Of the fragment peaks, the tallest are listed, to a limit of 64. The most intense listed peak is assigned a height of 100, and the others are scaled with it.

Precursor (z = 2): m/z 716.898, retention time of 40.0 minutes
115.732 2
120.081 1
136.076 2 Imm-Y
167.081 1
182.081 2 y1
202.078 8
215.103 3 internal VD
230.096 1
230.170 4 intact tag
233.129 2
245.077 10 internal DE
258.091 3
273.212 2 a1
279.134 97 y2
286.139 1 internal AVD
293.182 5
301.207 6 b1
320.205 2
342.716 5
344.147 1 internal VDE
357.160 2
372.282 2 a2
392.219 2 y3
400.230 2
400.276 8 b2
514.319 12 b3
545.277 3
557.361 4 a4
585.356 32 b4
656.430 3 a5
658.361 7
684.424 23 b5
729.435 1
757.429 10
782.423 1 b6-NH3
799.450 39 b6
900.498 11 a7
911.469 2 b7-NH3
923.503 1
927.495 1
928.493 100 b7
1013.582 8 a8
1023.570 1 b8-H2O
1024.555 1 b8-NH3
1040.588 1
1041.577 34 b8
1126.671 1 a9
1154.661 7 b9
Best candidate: (+229.16)-AVNAVDEIIPY 99%
Modifications: a TMT 6/10/11-plex tag on the N-terminus
Chemical formula: C63[13C]4H106N13[15N]O20
Explained intensity: 88%
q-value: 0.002
Observed mass: 1431.781 Da
Cleavage: one end was not made by the enzyme

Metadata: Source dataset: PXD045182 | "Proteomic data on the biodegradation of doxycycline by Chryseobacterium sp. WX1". Taxon: Chryseobacterium sp. P567. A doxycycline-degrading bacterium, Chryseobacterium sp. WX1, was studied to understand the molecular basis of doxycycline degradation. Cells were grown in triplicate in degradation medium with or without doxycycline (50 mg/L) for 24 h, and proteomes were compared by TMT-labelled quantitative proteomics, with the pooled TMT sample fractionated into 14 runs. Sample details: strain: WX1; material: cells; time: 24 h; medium: doxycycline degradation medium. Enzymatic digestion was performed using trypsin. Peptides were fragmented with HCD and the spectra were recorded on Orbitrap Exploris 480.